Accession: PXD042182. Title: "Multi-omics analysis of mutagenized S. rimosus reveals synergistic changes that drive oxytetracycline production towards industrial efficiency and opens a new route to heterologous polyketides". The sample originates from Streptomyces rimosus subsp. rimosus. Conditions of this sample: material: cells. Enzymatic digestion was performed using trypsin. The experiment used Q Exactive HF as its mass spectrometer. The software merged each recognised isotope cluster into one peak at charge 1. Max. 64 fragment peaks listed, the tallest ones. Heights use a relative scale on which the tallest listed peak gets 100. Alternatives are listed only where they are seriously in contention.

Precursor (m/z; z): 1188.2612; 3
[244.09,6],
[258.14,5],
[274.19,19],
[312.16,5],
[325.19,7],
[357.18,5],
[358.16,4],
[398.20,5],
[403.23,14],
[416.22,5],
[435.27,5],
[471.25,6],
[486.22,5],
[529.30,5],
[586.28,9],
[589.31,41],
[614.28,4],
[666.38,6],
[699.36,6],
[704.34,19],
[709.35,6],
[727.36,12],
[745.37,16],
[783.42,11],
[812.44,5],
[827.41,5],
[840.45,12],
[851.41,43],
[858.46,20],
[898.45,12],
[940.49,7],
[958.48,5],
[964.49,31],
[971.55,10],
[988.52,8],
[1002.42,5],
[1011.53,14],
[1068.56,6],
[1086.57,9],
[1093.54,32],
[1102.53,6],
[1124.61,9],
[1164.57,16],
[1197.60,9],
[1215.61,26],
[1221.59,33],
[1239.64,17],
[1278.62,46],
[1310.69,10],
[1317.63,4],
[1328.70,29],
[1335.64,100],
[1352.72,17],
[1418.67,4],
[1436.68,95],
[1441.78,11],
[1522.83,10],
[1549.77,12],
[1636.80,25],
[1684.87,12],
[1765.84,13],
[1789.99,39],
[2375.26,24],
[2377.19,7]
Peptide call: ISGLSASEILDELIDAGLESLTGGGAEIFDWEVR - almost certain
Chemical formula: C157H248N38O56 | Monoisotopic mass: 3561.7726 Da | Share of listed intensity explained: 74% | Cleavages seen: 25 of 33 | Source protein: Aminodeoxyfutalosine synthase (mqnE1, A0ABY3Z389) | Taxon: Streptomyces rimosus | Order taken from the database: I1-G3, L4-A6, S7-E8, D15-G17, V33-R34
Peak labels:
int DAG	244.09
b3	258.14
y2	274.19
int IDAG	357.18
int LDE	358.16
y3	403.23
int EILD	471.25
b6	529.30
y4	589.31
y5	704.34
b8-H2O	727.36
b8	745.37
b9-H2O	840.45
y6	851.41
b9	858.46
y7	964.49
b10	971.55
b11-H2O	1068.56
b11	1086.57
y8	1093.54
y9	1164.57
b12-H2O	1197.60
b12	1215.61
y10	1221.59
y11	1278.62
b13-H2O	1310.69
y12-H2O	1317.63
b13	1328.70
y12	1335.64
y13-H2O	1418.67
y13	1436.68
b14	1441.78
y14	1549.77
y15	1636.80
b17	1684.87
y16	1765.84